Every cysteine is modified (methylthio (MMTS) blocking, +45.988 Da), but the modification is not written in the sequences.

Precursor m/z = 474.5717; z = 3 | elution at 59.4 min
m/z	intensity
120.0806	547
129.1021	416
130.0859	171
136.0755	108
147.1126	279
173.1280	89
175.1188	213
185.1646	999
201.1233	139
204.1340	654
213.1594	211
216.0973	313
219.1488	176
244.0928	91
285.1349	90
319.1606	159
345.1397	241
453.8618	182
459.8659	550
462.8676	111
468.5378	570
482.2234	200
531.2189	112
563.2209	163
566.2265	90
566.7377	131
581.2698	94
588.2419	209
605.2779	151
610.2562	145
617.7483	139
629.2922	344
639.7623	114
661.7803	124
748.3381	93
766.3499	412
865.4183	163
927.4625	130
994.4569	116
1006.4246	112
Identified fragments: y1 +K (147.1126); y2 +G (204.1340); y3 +D (319.1606); y4 +Y (482.2234); y5 +F (629.2922); y6 +H (766.3499); y7 +V (865.4183); y8 +E (994.4569); y10^2 +TN (605.2779); b2 +LV (213.1594); y1-18 (129.1021); y1-17 (130.0859); y6-18 (748.3381); a2 (185.1646); VT-28 internal (173.1280); VT internal (201.1233); TN internal (216.0973); NE internal (244.0928); HF internal (285.1349); TNE internal (345.1397); HFYD internal (563.2209); F immonium (120.0806); Y immonium (136.0755)
Peptide: LVTNEVHFYDGK (0.99)
Molecular formula: C65H96N16O20
Bond coverage: 9 of 11
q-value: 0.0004
From protein: Eukaryotic translation initiation factor 2A (Mp_4g10950, A0AAF6B8M8)
Taxon: Marchantia polymorpha
Precursor neutral mass: 1420.693 Da
Residues whose order the peaks leave open: L1-V2, T3-N4

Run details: Organism(s): Marchantia polymorpha. Digestion was done with trypsin. MS instrument: Orbitrap Exploris 480 | fragmentation: HCD.